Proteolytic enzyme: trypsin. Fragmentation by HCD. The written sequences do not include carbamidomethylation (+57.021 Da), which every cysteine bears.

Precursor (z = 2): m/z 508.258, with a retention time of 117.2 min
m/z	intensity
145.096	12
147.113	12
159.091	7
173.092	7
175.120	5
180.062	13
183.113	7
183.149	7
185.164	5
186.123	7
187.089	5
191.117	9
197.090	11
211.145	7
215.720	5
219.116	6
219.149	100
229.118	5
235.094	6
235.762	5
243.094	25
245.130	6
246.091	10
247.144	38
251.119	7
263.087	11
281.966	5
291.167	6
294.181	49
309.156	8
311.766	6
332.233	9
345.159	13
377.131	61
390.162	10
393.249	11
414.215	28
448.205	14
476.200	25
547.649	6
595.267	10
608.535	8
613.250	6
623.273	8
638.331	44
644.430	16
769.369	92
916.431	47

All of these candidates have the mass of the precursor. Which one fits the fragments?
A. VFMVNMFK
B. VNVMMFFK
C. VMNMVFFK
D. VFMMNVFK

Choose D, VFMMNVFK.

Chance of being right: 99%
Assignments: 147.113 -> y1, 219.149 -> a2, 235.094 -> int MM-CO, 246.091 -> int MN, 247.144 -> b2, 263.087 -> int MM, 294.181 -> y2, 345.159 -> int MNV, 377.131 -> int MMN, 393.249 -> y3, 476.200 -> int MMNV, 623.273 -> b5, 638.331 -> y5, 769.369 -> y6, 916.431 -> y7